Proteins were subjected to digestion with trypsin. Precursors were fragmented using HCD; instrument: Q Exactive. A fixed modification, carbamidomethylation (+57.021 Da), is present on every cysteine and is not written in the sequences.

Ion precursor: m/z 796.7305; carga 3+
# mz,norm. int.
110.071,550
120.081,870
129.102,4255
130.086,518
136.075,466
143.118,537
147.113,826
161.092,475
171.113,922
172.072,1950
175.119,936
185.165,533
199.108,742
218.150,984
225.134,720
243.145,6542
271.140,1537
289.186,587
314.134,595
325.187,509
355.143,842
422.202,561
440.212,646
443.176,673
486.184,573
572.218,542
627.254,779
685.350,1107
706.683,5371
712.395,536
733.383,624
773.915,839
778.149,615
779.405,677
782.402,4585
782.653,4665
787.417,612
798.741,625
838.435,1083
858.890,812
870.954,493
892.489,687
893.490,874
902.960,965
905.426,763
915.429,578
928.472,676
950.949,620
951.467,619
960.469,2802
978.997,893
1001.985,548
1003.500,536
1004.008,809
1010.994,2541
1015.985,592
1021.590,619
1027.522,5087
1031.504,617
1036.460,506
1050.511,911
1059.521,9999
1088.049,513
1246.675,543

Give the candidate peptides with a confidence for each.
GGGVPTDEEQATGLEREIM(+15.99)LAAK [0.99]

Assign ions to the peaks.
147.113 y1+, 218.150 y2+, 289.186 y3+, 1246.675 y11+, 773.915 y14++, 838.435 y15++, 902.960 y16++, 960.469 y17++, 1010.994 y18++, 1059.521 y19++, 172.072 b3+, 271.140 b4+, 129.102 y1-H2O+, 130.086 y1-NH3+, 870.954 y16-CH4SO++, 928.472 y17-CH4SO++, 951.467 y17-H2O++, 978.997 y18-CH4SO++, 1001.985 y18-H2O++, 1027.522 y19-CH4SO++, 243.145 a4+, 314.134 internal PTD, 443.176 internal PTDE, 572.218 internal PTDEE

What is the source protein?
Cytochrome c oxidase subunit 5B, mitochondrial (COX5B, P10606), residues 34 to 56.

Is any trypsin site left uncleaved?
Missed cleavage count: 1; located after R16.

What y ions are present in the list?
y1, y2, y3, y11, y14, y15, y16, y17, y18 and y19.